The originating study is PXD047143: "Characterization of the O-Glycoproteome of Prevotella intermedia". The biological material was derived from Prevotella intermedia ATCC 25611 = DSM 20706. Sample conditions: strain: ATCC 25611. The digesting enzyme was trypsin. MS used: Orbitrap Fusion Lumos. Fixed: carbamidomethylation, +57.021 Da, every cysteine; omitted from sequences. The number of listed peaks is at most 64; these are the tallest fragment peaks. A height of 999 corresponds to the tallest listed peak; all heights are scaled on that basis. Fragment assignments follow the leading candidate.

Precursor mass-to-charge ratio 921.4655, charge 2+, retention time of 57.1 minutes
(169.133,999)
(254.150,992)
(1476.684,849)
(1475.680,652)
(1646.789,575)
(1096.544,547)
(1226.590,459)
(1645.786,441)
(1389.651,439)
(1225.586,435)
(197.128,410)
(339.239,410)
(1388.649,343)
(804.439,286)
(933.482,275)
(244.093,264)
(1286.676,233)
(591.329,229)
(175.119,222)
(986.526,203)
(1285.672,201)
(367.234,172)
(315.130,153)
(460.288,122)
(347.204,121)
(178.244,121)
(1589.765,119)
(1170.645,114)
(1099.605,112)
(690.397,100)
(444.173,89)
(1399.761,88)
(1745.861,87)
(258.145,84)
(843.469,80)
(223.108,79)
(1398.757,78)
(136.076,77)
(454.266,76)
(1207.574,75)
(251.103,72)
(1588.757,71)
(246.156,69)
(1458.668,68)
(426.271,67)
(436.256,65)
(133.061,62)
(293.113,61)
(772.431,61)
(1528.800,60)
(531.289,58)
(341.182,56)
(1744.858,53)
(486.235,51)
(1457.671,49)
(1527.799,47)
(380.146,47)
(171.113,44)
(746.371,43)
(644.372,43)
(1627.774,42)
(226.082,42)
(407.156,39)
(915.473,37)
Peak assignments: 175.12 [y1+], 246.16 [y2+], 347.20 [y3+], 460.29 [y4+], 591.33 [y5+], 690.40 [y6+], 804.44 [y7+], 933.48 [y8+], 1096.54 [y9+], 1225.59 [y10+], 1388.65 [y11+], 1475.68 [y12+], 1588.76 [y13+], 1645.79 [y14+], 1744.86 [y15+], 197.13 [b2+], 254.15 [b3+], 367.23 [b4+], 454.27 [b5+], 746.37 [b7+], 915.47 [y8-H2O+], 1207.57 [y10-H2O+], 1457.67 [y12-H2O+], 1458.67 [y12-NH3+], 1627.77 [y14-H2O+], 436.26 [b5-H2O+], 169.13 [a2+], 339.24 [a4+], 426.27 [a5+], 171.11 [int(GI)], 223.11 [int(SY-CO)], 226.08 [int(EN-H2O)], 244.09 [int(EN)], 251.10 [int(SY)], 258.15 [int(GIS)], 293.11 [int(YE)], 380.15 [int(SYE)], 407.16 [int(YEN)], 136.08 [immonium Y], 1226.59 [y10+ 13C], 1389.65 [y11+ 13C], 1476.68 [y12+ 13C], 1589.77 [y13+ 13C], 1646.79 [y14+ 13C], 1745.86 [y15+ 13C]
Putative peptide: PVGISYEYENVMLTAR 90%
Mods: none; Elemental formula: C82H128N20O26S; Theoretical neutral mass: 1840.9029 Da; Share of listed intensity explained: 85%; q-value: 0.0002; Termini: one end was not made by the enzyme